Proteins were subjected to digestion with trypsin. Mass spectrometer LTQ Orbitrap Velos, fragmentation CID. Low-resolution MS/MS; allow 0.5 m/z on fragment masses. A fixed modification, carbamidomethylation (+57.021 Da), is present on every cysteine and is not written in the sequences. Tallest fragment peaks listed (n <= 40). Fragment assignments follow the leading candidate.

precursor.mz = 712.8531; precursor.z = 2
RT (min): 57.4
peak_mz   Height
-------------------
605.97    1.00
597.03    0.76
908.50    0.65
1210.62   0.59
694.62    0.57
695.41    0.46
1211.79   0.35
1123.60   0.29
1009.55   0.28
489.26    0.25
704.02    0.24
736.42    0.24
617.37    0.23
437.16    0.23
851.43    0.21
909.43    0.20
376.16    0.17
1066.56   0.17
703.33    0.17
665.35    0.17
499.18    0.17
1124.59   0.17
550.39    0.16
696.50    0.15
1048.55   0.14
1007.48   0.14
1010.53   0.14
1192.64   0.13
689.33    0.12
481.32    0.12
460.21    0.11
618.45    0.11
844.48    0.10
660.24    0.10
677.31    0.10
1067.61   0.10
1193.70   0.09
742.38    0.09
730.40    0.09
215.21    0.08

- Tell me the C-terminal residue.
  R, arginine.

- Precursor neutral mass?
  1423.692 Da, i.e. (m/z − 1.00728) × 2.

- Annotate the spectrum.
  y3 +YVR (437.16), y4 +L (550.39), y5 +D (665.35), y6 +A (736.42), y7 +D (851.43), y8 +G (908.50), y9 +T (1009.55), y10 +G (1066.56), y11 +G (1123.60), y12 +S (1210.62), y12++ (605.97), b2 +TL (215.21), b8 (689.33), y10-H2O (1048.55), y12-H2O (1192.64), y12-H2O++ (597.03), b9-H2O (742.38), a6 (489.26), precursor-H2O++ (704.02), y8 isotope (909.43), y9 isotope (1010.53), y10 isotope (1067.61), y11 isotope (1124.59), y12-H2O isotope (1193.70), y12 isotope (1211.79)

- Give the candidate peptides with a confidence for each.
  TLSGGTGDADLYVR, probability 0.99

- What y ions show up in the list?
  y3, y4, y5, y6, y7, y8, y9, y10, y11 and y12.